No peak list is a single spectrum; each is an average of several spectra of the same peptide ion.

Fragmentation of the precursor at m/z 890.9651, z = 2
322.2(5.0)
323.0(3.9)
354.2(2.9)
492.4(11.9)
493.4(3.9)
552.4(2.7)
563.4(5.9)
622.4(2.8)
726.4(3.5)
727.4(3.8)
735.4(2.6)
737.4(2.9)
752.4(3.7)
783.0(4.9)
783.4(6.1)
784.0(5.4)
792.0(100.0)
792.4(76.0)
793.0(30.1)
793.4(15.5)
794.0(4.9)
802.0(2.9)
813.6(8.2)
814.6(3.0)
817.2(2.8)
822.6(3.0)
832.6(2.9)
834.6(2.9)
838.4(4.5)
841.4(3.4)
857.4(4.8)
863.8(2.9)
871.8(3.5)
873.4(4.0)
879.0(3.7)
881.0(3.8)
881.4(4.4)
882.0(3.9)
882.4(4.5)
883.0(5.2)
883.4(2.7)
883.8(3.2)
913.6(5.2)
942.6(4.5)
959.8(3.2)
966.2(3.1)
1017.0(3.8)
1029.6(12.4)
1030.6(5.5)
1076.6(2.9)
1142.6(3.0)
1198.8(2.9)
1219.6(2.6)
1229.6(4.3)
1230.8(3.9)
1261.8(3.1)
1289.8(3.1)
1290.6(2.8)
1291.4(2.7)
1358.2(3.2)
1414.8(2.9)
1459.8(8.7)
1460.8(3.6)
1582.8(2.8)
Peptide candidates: {"VVPAGQSLSESYAGIFR": "99%"}
Modified residues: none
Elemental formula: C80H125N21O25
Calculated monoisotopic mass: 1779.9155 Da
Intensity explained: 45%
Stretches of unproven order: P3-A4, G5-Q6, G14-I15, F16-R17
Peaks accounted for: y2 (322.2) | y4 (492.4) | y5 (563.4) | y6 (726.4) | y7 (813.6) | y8 (942.6) | y9 (1029.6) | y10 (1142.6) | y11 (1229.6) | y13 (1414.8) | y15 (1582.8) | y15++ (792.0) | b6 (552.4) | b8 (752.4) | b13 (1289.8) | b15 (1459.8) | b7-NH3 (622.4) | b8-NH3 (735.4) | b9-NH3 (822.6) | prec-H2O++ (882.0) | y4 isotope (493.4) | y7 isotope (814.6) | y9 isotope (1030.6) | b15 isotope (1460.8)

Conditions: Sample from Danio rerio. Which fragmentation method? CID. Low-resolution MS/MS; allow 0.5 m/z on fragment masses.